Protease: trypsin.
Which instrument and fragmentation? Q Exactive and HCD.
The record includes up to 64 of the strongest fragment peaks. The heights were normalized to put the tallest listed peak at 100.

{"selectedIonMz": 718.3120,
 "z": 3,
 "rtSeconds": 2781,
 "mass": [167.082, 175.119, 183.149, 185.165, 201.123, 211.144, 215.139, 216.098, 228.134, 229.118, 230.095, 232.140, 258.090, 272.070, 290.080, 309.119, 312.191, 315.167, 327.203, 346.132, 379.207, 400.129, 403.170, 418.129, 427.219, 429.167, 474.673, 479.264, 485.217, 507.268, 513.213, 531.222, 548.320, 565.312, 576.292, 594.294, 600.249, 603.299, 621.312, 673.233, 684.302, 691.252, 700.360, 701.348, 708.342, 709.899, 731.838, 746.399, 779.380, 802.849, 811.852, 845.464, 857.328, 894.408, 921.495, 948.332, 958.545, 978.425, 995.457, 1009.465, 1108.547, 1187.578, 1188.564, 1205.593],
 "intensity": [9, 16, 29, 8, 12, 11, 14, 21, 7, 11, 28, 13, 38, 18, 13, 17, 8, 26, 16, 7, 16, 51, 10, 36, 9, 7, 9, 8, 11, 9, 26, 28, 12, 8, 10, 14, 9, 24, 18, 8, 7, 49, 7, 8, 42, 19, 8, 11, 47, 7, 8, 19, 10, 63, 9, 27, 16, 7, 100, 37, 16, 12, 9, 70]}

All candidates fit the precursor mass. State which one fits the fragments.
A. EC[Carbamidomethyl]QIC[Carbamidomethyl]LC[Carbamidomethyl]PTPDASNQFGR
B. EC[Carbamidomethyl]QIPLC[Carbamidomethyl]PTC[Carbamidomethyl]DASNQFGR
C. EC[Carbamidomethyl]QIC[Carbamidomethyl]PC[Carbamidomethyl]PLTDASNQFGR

C.

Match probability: 0.99
Identified fragments:
175.12	y1 +R
232.14	y2 +G
379.21	y3 +F
507.27	y4 +Q
621.31	y5 +N
708.34	y6 +S
779.38	y7 +A
894.41	y8 +D
995.46	y9 +T
1108.55	y10 +L
1205.59	y11 +P
603.30	y11++
731.84	y13++ +PC[Carbamidomethyl]
811.85	y14++ +C[Carbamidomethyl]
290.08	b2 +EC[Carbamidomethyl]
531.22	b4 +QI
691.25	b5 +C[Carbamidomethyl]
948.33	b7 +PC[Carbamidomethyl]
978.43	y9-NH3
1187.58	y11-H2O
1188.56	y11-NH3
594.29	y11-H2O++
802.85	y14-H2O++
272.07	b2-H2O
400.13	b3-H2O
513.21	b4-H2O
183.15	internal-PL-CO
211.14	internal-PL
215.14	internal-LT
230.10	internal-C[Carbamidomethyl]P-CO
258.09	internal-C[Carbamidomethyl]P
312.19	internal-PLT
427.22	internal-PLTD
684.30	internal-PC[Carbamidomethyl]PLTD